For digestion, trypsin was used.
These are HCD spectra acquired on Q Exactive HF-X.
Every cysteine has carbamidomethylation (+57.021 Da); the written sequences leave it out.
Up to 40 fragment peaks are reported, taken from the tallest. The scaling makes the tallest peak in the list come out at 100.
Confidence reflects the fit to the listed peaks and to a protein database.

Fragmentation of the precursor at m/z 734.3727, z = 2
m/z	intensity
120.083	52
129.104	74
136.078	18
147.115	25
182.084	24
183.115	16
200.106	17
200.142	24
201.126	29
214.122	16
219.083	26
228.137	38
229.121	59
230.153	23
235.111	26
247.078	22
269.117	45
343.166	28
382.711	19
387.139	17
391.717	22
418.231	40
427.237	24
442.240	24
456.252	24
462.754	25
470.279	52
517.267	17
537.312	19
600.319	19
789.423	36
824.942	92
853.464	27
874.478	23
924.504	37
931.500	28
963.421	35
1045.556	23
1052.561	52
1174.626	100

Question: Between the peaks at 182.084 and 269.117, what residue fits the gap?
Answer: The step is 87.033; serine (S) has residue mass 87.032 and matches it.

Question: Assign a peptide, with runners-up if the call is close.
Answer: RVVDPNTAAQFSY (0.99)

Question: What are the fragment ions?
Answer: y1 at 182.084, y2 at 269.117, b4 at 470.279, b7++ at 391.717, b8 at 853.464, b8++ at 427.237, b9 at 924.504, b9++ at 462.754, b10 at 1052.561, b11++ at 600.319, b7-H2O++ at 382.711, b8-H2O++ at 418.231, F immonium at 120.083, Y immonium at 136.078